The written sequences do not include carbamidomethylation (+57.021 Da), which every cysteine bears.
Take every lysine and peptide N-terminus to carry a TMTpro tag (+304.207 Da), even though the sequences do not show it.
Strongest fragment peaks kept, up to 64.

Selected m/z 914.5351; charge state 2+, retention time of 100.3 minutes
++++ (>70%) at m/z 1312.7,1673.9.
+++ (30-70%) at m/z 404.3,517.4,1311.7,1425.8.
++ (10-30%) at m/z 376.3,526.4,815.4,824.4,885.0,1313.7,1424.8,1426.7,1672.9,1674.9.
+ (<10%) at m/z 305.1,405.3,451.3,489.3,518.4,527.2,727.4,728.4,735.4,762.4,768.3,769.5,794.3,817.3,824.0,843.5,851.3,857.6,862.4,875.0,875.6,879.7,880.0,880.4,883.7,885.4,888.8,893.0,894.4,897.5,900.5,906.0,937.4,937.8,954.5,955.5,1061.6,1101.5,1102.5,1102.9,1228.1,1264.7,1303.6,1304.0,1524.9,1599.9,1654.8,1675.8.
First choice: VLPLFGELEHTLR, 99%
Modified residues: only the fixed ones | Theoretical neutral mass: 1827.0579 Da | Share of listed intensity explained: 27% | Precursor neutral mass: 1827.056 Da | Order not fixed by the main ion series: P3-L4, L8-E9, H10-R13
Ions assigned: a1 = 376.3 | b1 = 404.3 | b1 M+1 = 405.3 | a2 = 489.3 | b2 = 517.4 | b2 M+1 = 518.4 | y4 = 526.4 | y4 M+1 = 527.2 | b4 = 727.4 | y6 = 768.3 | y7-NH3 = 880.4 | y7 = 897.5 | y8-NH3 = 937.4 | y8 = 954.5 | y9 = 1101.5 | y11 = 1311.7 | y12 = 1424.8

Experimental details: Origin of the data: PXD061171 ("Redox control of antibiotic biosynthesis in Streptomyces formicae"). Sampled organism(s): Streptomyces formicae. Protease for the digest: trypsin. Fragmentation by CID; spectra measured on Orbitrap Eclipse. Fragment tolerance: 0.5 m/z.